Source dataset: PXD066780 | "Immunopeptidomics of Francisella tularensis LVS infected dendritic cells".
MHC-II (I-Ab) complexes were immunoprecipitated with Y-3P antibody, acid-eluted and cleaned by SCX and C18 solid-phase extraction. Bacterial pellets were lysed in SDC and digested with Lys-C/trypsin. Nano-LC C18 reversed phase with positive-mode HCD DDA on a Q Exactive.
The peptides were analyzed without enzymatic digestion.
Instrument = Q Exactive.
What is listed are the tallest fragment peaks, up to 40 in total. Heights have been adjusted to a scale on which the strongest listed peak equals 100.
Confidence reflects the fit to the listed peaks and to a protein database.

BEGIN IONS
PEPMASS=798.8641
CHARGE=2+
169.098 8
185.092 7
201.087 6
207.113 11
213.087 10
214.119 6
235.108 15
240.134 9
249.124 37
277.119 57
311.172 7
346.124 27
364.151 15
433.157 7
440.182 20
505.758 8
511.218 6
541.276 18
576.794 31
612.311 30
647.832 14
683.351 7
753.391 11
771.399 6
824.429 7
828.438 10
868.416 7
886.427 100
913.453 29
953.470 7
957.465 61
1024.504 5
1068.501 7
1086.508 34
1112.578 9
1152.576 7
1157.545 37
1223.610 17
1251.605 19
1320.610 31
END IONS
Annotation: 169.098 (internal-AP) | 185.092 (internal-PS) | 201.087 (internal-AE) | 207.113 (internal-YA-CO) | 213.087 (internal-PD) | 235.108 (internal-YA) | 249.124 (a2) | 277.119 (b2) | 346.124 (y3) | 364.151 (internal-EYA) | 433.157 (y4) | 440.182 (b3) | 511.218 (b4) | 868.416 (y8-H2O) | 886.427 (y8) | 957.465 (y9) | 1068.501 (y10-H2O) | 1086.508 (y10) | 1157.545 (y11) | 1223.610 (a11) | 1251.605 (b11) | 1320.610 (y12)
Rank 1: FEYAEAPSRLSPDD (confidence 99%)
Mods: none | Chemical formula: C70H101N17O26 | Precursor mass error: +2.1 ppm | Intensity explained: 71% | Cleavages seen: 7 of 13 | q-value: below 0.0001 | Source protein: Lipoprotein lipase (Lpl, P11152) | Position in protein: 189-202 | Taxon: Mus musculus | Neutral mass: 1595.714 Da | Stretches of unproven order: F1-E2, P7-L10, P12-D14